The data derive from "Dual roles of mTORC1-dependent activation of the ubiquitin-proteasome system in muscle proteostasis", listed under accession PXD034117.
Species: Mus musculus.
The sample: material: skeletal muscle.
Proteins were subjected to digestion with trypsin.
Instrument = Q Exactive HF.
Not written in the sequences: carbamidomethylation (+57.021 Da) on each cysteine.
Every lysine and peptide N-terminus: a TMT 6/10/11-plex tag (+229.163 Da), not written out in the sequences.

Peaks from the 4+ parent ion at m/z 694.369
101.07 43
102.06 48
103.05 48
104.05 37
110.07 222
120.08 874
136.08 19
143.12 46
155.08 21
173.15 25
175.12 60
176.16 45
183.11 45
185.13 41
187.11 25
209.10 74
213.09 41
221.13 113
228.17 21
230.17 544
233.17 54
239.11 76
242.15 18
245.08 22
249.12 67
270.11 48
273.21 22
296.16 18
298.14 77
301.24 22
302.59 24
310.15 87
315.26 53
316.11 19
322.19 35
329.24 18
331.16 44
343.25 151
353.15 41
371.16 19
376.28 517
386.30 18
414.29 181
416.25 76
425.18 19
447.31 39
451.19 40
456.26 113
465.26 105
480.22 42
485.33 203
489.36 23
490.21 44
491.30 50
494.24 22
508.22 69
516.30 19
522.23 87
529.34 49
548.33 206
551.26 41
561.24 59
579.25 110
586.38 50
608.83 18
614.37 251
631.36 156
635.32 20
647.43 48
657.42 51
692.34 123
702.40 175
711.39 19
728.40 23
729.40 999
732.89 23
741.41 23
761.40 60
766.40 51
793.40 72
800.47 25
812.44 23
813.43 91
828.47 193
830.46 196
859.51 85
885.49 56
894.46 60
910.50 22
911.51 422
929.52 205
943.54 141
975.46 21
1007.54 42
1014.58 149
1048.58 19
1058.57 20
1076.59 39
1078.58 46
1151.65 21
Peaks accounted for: 376.28: y1 +K, 491.30: y2 +D, 548.33: y3 +G, 766.40: y5 +AM(+15.99), 894.46: y6 +Q, 1007.54: y7 +I, 1078.58: y8 +A, 793.40: y13²⁺, 343.25: b1 +L, 414.29: b2 +A, 485.33: b3 +A, 614.37: b4 +E, 729.40: b5 +D, 828.47: b6 +V, 929.52: b7 +T, 1076.59: b8 +F, 631.36: y4-CH4SO, 702.40: y5-CH4SO, 830.46: y6-CH4SO, 943.54: y7-CH4SO, 1014.58: y8-CH4SO, 761.40: y13-CH4SO²⁺, 711.39: b5-H2O, 911.51: b7-H2O, 1058.57: b8-H2O, 315.26: a1, 386.30: a2, 586.38: a4, 800.47: a6, 1048.58: a8, 155.08: int. GP, 185.13: int. AI, 209.10: int. HA, 213.09: int. PD, 221.13: int. TF-CO, 239.11: int. TH, 242.15: int. IQ, 245.08: int. ED, 249.12: int. TF, 270.11: int. GPD, 310.15: int. THA, 316.11: int. AED, 322.19: int. HAI, 371.16: int. GPDT, 425.18: int. DTHA, 451.19: int. PDTH, 522.23: int. PDTHA, 635.32: int. PDTHAI, 101.07: imm Q, 102.06: imm E, 104.05: imm M, 110.07: imm H, 120.08: imm F, 230.17: whole tag
Assignment: LAAEDVTFIGPDTHAIQAM(+15.99)GDK (confident)
Modified residues: oxidation on M19; Calculated mass: 2773.4362 Da; Bonds covered: 16 of 21; Observed mass: 2773.447 Da; Residues the ladder does not order: G10-H14, A18-M19